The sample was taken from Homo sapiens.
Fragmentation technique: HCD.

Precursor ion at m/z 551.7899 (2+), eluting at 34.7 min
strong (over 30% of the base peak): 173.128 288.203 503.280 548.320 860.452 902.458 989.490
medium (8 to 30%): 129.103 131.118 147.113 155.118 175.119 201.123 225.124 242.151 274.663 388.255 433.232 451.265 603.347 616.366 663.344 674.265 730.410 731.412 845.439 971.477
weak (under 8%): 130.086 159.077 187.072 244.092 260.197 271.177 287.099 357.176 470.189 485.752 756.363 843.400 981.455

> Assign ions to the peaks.
y1 +K 147.113 | y2 +I 260.197 | y3 +Q 388.255 | y4 +D 503.280 | y5 +I 616.366 | y6 +N 730.410 | y7 +D 845.439 | y8 +G 902.458 | y9 +S 989.490 | b2 +LS 201.123 | y1-H2O 129.103 | y1-NH3 130.086 | y9-H2O 971.477 | b5-NH3 470.189 | a2 173.128 | internal QI 242.151 | internal DQ 244.092 | internal GDN 287.099 | internal IDQ 357.176

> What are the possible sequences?
LSGDNIDQIK
Confidence in the match: almost certain, 99%